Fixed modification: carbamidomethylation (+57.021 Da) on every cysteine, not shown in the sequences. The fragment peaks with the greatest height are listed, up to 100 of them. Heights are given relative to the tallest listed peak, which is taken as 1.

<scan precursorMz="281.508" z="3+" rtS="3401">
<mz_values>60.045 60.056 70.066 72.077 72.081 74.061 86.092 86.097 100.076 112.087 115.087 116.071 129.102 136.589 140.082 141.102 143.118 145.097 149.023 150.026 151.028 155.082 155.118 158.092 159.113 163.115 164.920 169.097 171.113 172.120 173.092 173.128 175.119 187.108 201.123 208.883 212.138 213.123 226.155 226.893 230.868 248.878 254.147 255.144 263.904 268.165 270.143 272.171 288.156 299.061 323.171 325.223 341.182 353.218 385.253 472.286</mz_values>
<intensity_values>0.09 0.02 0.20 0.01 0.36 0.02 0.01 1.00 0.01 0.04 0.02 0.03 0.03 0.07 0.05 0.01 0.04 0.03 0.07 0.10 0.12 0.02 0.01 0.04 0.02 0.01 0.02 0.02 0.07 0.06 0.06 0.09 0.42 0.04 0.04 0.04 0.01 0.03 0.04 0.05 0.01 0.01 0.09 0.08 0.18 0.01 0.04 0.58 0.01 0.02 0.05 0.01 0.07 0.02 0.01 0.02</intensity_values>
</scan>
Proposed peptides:
  VATVSLPR (0.95)
Calculated monoisotopic mass: 841.5022 Da | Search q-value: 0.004 | From protein: Trypsin (P00761) | Residues: 108-115 | Species: Sus scrofa
Identified fragments:
86.097 immonium L/I
272.171 y2
175.119 y1
72.081 immonium V
70.066 immonium P
60.045 immonium S
173.128 internal-TV-CO
254.147 b3-H2O
255.144 y2-NH3
171.113 b2
136.589 y2++
173.092 internal-AT
187.108 internal-VS
201.123 internal-TV
270.143 internal-TVS-H2O
112.087 immonium R-NH3
158.092 y1-NH3
143.118 a2
145.097 internal-AT-CO
169.097 internal-VS-H2O
472.286 y4
353.218 b4-H2O
155.082 internal-AT-H2O
159.113 internal-VS-CO
74.061 immonium T
385.253 y3
288.156 internal-TVS

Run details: The sample derives from Homo sapiens. Experimental condition: material: cartilage tissue; clinical group: osteoarthritis; extract: tryptic peptide digest. Peptides were produced with trypsin as the protease. These are HCD spectra acquired on Q Exactive.